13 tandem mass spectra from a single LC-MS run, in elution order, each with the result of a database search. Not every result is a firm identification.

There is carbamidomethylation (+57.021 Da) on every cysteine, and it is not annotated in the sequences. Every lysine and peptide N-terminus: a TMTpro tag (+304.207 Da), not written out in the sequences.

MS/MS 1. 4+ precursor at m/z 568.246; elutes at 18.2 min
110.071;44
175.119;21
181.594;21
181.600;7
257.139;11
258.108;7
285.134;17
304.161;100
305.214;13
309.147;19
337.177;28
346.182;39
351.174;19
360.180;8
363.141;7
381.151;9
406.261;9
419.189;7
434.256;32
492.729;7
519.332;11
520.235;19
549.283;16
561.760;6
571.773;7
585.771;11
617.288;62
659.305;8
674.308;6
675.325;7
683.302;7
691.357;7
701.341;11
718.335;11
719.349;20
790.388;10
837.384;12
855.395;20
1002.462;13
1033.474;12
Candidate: EDS[Phospho]TANEHFHTPTDER, more likely than not; alternatively EDST[Phospho]ANEHFHTPTDER, less likely
The doubt is over which residue is modified.
Ion assignments (top candidate): 110.071 (Imm-H) | 175.119 (y1) | 257.139 (internal HF-CO) | 285.134 (internal HF) | 304.161 (y2) | 305.214 (cleaved tag) | 309.147 (y5²⁺) | 363.141 (internal NEH-H2O) | 381.151 (internal NEH) | 406.261 (a1) | 419.189 (y3) | 434.256 (b1) | 492.729 (y8-H2O²⁺) | 520.235 (y4) | 549.283 (b2) | 585.771 (b8-H3PO4²⁺) | 617.288 (y5) | 659.305 (b9-H3PO4²⁺) | 718.335 (y6) | 719.349 (b4-H3PO4) | 790.388 (b5-H3PO4) | 837.384 (y7-H2O) | 855.395 (y7) | 1002.462 (y8) | 1033.474 (b7-H3PO4)

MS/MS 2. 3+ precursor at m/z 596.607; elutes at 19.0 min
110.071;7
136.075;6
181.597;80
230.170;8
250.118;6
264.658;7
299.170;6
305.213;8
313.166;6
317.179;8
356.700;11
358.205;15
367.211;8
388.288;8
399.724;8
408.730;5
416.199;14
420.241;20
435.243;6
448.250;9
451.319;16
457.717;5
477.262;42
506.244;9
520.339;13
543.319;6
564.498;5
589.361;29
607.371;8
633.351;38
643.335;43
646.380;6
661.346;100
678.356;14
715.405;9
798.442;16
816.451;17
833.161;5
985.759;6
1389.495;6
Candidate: DGPSPTS[Phospho]GSS[Phospho]K, more likely than not; alternatively DGPSPT[Phospho]SGSS[Phospho]K, less likely; alternatively DGPSPTS[Phospho]GS[Phospho]SK, less likely; alternatively DGPSPTSGS[Phospho]S[Phospho]K, less likely
The doubt is over which residue is modified.
Ion assignments (top candidate): 305.213 (cleaved tag) | 416.199 (y5-H3PO4²⁺) | 420.241 (b1) | 451.319 (y1) | 477.262 (b2) | 520.339 (y2-H3PO4) | 607.371 (y3-H3PO4) | 633.351 (a4) | 643.335 (b4-H2O) | 661.346 (b4)

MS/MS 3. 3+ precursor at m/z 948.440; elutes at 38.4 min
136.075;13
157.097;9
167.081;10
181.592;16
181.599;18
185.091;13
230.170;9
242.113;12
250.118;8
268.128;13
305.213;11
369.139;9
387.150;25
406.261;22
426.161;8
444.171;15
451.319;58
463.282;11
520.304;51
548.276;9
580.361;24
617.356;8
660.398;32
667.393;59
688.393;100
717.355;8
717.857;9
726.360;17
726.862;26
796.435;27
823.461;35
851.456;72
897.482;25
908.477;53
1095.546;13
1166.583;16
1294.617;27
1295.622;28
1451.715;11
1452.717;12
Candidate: TGGPAYGPSSDPSTAS[Phospho]ETESEK, almost certain
Ion assignments: 136.075 (Imm-Y) | 157.097 (internal PS-CO) | 167.081 (internal PS-H2O) | 185.091 (internal PS) | 242.113 (internal GPS) | 305.213 (cleaved tag) | 387.150 (internal PSSD) | 406.261 (b1) | 451.319 (y1) | 463.282 (b2) | 520.304 (b3) | 548.276 (y7-H3PO4²⁺) | 580.361 (y2) | 617.356 (b4) | 660.398 (a5) | 667.393 (y3) | 688.393 (b5) | 726.360 (y11-H3PO4²⁺) | 726.862 (y11-H3PO4²⁺+i) | 796.435 (y4) | 823.461 (a6) | 851.456 (b6) | 897.482 (y5) | 908.477 (b7) | 1095.546 (y7-H3PO4) | 1166.583 (y8-H3PO4) | 1294.617 (b11) | 1295.622 (b11+i) | 1451.715 (y11-H3PO4) | 1452.717 (y11-H3PO4+i)

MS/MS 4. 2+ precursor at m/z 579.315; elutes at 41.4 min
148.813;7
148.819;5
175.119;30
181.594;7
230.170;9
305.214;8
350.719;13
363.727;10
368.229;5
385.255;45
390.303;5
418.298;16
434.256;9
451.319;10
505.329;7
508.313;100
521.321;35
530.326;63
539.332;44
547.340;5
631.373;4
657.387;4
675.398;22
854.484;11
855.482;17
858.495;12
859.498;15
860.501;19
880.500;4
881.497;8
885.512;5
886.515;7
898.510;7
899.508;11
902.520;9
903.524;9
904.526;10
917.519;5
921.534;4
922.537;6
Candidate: ISTS[Phospho]PIR, highly likely
Ion assignments: 175.119 (y1) | 305.214 (cleaved tag) | 368.229 (y3-NH3) | 385.255 (y3) | 390.303 (a1) | 418.298 (b1) | 505.329 (b2) | 530.326 (prec-H3PO4²⁺) | 675.398 (b4-H3PO4)

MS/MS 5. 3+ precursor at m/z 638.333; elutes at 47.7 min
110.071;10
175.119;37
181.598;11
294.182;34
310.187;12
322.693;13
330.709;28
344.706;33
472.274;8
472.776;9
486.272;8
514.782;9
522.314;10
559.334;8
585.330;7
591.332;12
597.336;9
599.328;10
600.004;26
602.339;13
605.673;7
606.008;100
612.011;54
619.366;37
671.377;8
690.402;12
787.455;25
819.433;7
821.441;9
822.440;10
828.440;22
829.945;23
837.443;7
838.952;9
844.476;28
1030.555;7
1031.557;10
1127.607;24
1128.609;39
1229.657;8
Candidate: RGS[Phospho]TPWGPAPPLHR, highly likely; alternatively RGST[Phospho]PWGPAPPLHR, less likely
The doubt is over which residue is modified.
Ion assignments (top candidate): 110.071 (Imm-H) | 175.119 (y1) | 294.182 (b3-H3PO4²⁺) | 310.187 (y5²⁺) | 344.706 (b4-H3PO4²⁺) | 486.272 (b6-H3PO4²⁺) | 514.782 (b7-H3PO4²⁺) | 522.314 (y4) | 602.339 (y5-NH3) | 605.673 (prec-H3PO4³⁺) | 619.366 (y5) | 690.402 (y6) | 787.455 (y7) | 844.476 (y8) | 1030.555 (y9) | 1127.607 (y10)

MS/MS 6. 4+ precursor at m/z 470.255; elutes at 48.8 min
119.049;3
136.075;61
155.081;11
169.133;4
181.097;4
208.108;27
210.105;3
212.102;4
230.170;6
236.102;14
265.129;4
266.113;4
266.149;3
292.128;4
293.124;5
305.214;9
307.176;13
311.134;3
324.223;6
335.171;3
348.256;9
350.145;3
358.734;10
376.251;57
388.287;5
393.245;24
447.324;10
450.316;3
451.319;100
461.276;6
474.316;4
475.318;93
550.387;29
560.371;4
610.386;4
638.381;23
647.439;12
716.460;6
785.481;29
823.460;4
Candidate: AVYQGPGSS[Phospho]PVK, almost certain
Ion assignments: 136.075 (Imm-Y) | 155.081 (internal GP) | 212.102 (internal GPG) | 292.128 (internal YQ) | 305.214 (cleaved tag) | 324.223 (y3²⁺) | 348.256 (a1) | 358.734 (y4-H3PO4²⁺) | 376.251 (b1) | 447.324 (a2) | 451.319 (y1) | 475.318 (b2) | 550.387 (y2) | 610.386 (a3) | 638.381 (b3) | 647.439 (y3) | 716.460 (y4-H3PO4) | 823.460 (b5)

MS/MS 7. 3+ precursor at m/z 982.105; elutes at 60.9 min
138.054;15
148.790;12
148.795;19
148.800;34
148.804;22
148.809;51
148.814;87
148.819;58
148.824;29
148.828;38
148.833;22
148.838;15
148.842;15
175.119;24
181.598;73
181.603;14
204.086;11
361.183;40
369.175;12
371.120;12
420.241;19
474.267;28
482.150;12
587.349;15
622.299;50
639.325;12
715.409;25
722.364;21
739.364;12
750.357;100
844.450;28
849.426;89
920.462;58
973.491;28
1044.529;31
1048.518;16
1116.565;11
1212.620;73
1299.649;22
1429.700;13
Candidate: DSDQVAQS[Phospho]DGEESPAAEEQLLGER, more likely than not; alternatively DSDQVAQSDGEES[Phospho]PAAEEQLLGER, less likely
The doubt is over which residue is modified.
Ion assignments (top candidate): 175.119 (y1) | 361.183 (y3) | 369.175 (internal PAAE) | 420.241 (b1) | 474.267 (y4) | 587.349 (y5) | 622.299 (b3) | 715.409 (y6) | 722.364 (a4) | 750.357 (b4) | 844.450 (y7) | 849.426 (b5) | 920.462 (b6) | 973.491 (y8) | 1044.529 (y9) | 1048.518 (b7) | 1212.620 (y11) | 1299.649 (y12)

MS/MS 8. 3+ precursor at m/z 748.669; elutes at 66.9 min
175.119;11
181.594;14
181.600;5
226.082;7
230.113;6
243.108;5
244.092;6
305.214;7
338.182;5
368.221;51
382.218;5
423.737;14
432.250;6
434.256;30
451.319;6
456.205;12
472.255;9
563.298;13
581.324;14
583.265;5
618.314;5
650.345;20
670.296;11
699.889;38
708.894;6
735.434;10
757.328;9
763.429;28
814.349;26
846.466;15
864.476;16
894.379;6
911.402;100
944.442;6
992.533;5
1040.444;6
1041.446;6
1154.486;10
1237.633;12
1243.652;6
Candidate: EFS[Phospho]LTQNEPGSSNMYR, almost certain
Ion assignments: 175.119 (y1) | 226.082 (internal NE-H2O) | 230.113 (internal TQ) | 243.108 (internal QN) | 244.092 (internal NE) | 305.214 (cleaved tag) | 338.182 (y2) | 434.256 (b1) | 456.205 (y8²⁺) | 581.324 (b2) | 583.265 (y4) | 650.345 (b3-H3PO4) | 670.296 (y5) | 757.328 (y6) | 763.429 (b4-H3PO4) | 814.349 (y7) | 864.476 (b5-H3PO4) | 894.379 (y8-NH3) | 911.402 (y8) | 944.442 (b5-H2O) | 992.533 (b6-H3PO4) | 1040.444 (y9) | 1041.446 (y9+i) | 1154.486 (y10)

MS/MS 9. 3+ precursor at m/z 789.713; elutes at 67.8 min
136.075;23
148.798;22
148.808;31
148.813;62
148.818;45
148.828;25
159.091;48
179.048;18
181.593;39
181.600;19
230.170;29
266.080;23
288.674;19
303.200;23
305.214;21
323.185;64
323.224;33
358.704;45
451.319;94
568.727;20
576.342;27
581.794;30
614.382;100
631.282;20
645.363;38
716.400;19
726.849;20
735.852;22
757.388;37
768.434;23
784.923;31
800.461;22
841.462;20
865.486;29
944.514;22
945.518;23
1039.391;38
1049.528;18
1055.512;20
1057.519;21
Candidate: RDS[Phospho]APYGEYGSWYK, almost certain
Ion assignments: 136.075 (Imm-Y) | 159.091 (Imm-W) | 288.674 (b2²⁺) | 305.214 (cleaved tag) | 323.185 (b3-H3PO4²⁺) | 358.704 (b4-H3PO4²⁺) | 451.319 (y1) | 576.342 (b2) | 581.794 (b8-H3PO4²⁺) | 614.382 (y2) | 645.363 (b3-H3PO4) | 716.400 (b4-H3PO4) | 800.461 (y3) | 944.514 (y5) | 945.518 (y5+i)

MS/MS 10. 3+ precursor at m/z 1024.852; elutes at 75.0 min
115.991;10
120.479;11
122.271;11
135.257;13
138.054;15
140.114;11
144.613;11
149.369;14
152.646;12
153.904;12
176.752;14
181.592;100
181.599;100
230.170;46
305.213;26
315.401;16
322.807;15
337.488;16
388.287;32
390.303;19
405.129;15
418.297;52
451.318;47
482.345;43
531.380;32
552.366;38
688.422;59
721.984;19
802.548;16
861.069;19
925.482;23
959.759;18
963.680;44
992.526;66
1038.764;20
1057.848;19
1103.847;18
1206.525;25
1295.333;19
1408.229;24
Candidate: LLKPGEEPSEY[Phospho]TDEEDTK, less likely; alternatively LLKPGEEPSEYT[Phospho]DEEDTK, less likely; alternatively LLKPGEEPS[Phospho]EYTDEEDTK, less likely
The doubt is over which residue is modified.
Ion assignments (top candidate): 305.213 (cleaved tag) | 390.303 (a1) | 418.297 (b1) | 451.318 (y1) | 482.345 (b3²⁺) | 531.380 (b2) | 552.366 (y2) | 688.422 (b7²⁺) | 925.482 (y5) | 963.680 (b3)

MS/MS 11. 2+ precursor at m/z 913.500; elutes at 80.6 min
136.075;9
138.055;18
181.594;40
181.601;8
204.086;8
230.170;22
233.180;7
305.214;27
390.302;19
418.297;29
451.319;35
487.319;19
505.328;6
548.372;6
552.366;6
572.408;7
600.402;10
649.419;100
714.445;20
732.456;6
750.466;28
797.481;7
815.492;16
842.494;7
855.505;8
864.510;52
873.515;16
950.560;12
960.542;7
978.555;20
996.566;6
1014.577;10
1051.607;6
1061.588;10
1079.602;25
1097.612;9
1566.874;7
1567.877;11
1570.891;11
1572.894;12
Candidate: IS[Phospho]LNTYTPTK, highly likely; alternatively ISLNT[Phospho]YTPTK, less likely
The doubt is over which residue is modified.
Ion assignments (top candidate): 136.075 (Imm-Y) | 305.214 (cleaved tag) | 390.302 (a1) | 418.297 (b1) | 451.319 (y1) | 487.319 (b2-H3PO4) | 552.366 (y2) | 600.402 (b3-H3PO4) | 649.419 (y3) | 714.445 (b4-H3PO4) | 732.456 (y4-H2O) | 750.466 (y4) | 815.492 (b5-H3PO4) | 864.510 (prec-H3PO4²⁺) | 978.555 (b6-H3PO4) | 996.566 (y6-H2O) | 1014.577 (y6) | 1079.602 (b7-H3PO4)

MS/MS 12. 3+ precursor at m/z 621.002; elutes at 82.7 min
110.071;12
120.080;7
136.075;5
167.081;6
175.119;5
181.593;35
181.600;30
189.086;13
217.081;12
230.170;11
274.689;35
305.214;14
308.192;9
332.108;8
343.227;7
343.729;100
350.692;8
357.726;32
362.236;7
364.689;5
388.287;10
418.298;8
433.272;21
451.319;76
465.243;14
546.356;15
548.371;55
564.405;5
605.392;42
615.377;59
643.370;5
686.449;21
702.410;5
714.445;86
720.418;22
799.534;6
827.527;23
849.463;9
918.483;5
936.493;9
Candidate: GALS[Phospho]VISEDGPK, almost certain
Ion assignments: 189.086 (internal SE-CO) | 217.081 (internal SE) | 274.689 (y2²⁺) | 305.214 (cleaved tag) | 332.108 (internal SED) | 362.236 (b1) | 433.272 (b2) | 451.319 (y1) | 546.356 (b3) | 548.371 (y2) | 605.392 (y3) | 615.377 (b4-H3PO4) | 702.410 (y4-H2O) | 714.445 (b5-H3PO4) | 720.418 (y4) | 827.527 (b6-H3PO4) | 849.463 (y5) | 918.483 (y6-H2O) | 936.493 (y6)

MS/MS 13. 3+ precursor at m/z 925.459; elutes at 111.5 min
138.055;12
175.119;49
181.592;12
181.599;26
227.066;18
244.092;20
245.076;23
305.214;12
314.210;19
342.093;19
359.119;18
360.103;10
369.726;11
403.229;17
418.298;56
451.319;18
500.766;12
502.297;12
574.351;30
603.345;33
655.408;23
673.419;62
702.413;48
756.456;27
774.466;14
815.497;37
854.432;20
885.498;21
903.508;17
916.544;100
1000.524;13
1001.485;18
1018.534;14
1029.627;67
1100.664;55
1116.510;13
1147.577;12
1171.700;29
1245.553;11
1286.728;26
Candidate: LSS[Phospho]VTEDEDQDAALTIVTVLDR, more likely than not; alternatively LS[Phospho]SVTEDEDQDAALTIVTVLDR, less likely
The doubt is over which residue is modified.
Ion assignments (top candidate): 175.119 (y1) | 227.066 (internal ED-H2O) | 244.092 (internal DQ) | 245.076 (internal ED) | 305.214 (cleaved tag) | 342.093 (internal DED-H2O) | 359.119 (internal DQD) | 360.103 (internal DED) | 403.229 (y3) | 418.298 (b1) | 502.297 (y4) | 574.351 (b3-H3PO4) | 603.345 (y5) | 673.419 (b4-H3PO4) | 702.413 (y6) | 774.466 (b5-H3PO4) | 815.497 (y7) | 854.432 (b5-H2O) | 903.508 (b6-H3PO4) | 916.544 (y8) | 1001.485 (b6) | 1018.534 (b7-H3PO4) | 1029.627 (y9) | 1100.664 (y10) | 1116.510 (b7) | 1147.577 (b8-H3PO4) | 1171.700 (y11) | 1245.553 (b8) | 1286.728 (y12)

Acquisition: The analysed material came from Mus musculus. Urea lysis, reduction/alkylation, Lys-C/trypsin digestion, TMT16plex (heart, kidney) or TMT11plex (liver) labelling with pooled reference channel, Fe-NTA phosphopeptide enrichment; nanoLC on Orbitrap Eclipse/Lumos, SPS-MS3, FAIMS. Sample details: strain: Collaborative Cross strains (mixed in multiplex); material: heart; treatment: fasted 6 hours; extract: Fe-NTA phosphopeptide enrichment; multiplexed samples: male and female mice of 58 Collaborative Cross strains plus pooled reference. Digestion enzyme: trypsin. The fragmentation method was HCD.